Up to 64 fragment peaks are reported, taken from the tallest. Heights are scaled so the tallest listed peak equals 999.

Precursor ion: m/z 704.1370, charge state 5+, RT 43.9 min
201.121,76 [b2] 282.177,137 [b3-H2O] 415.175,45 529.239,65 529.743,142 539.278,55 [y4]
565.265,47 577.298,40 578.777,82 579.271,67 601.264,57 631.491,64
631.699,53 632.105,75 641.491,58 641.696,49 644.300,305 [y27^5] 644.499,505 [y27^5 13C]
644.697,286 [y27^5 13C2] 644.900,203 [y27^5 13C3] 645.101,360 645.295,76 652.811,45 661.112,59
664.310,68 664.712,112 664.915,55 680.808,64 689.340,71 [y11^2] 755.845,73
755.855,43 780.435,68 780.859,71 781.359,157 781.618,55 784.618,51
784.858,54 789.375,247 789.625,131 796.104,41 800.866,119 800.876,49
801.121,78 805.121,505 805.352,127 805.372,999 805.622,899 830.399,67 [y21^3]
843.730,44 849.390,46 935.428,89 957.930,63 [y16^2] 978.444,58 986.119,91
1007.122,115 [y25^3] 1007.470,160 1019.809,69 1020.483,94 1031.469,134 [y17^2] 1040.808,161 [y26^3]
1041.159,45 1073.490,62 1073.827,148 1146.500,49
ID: LSVPTSEWQRGDVFTCSVM[Oxidation]HEALHNHYTQK
ID confidence: fair, 70%

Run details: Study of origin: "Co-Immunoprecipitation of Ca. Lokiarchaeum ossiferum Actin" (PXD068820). Organism of origin: Candidatus Lokiarchaeum ossiferum. The study asks which proteins interact with the archaeal actin homologue (Lokiactin) in the Asgard archaeon Candidatus Lokiarchaeum ossiferum, as part of work on actin-dependent protrusion dynamics and crawling motility. Formaldehyde-crosslinked enrichment cultures were lysed, and Lokiactin complexes were immunoprecipitated with an anti-Lokiactin antibody, with IgG beads as the negative control, in replicate pull-downs. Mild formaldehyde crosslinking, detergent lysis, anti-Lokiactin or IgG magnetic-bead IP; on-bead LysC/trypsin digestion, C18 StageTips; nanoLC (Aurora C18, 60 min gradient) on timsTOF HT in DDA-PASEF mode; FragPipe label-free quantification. Sample details: material: formaldehyde-crosslinked cell lysate; treatment: anti-Lokiactin antibody pull-down; extract: immunoprecipitation, on-bead digest. The digesting enzyme was trypsin. The instrument in this experiment was timsTOF HT.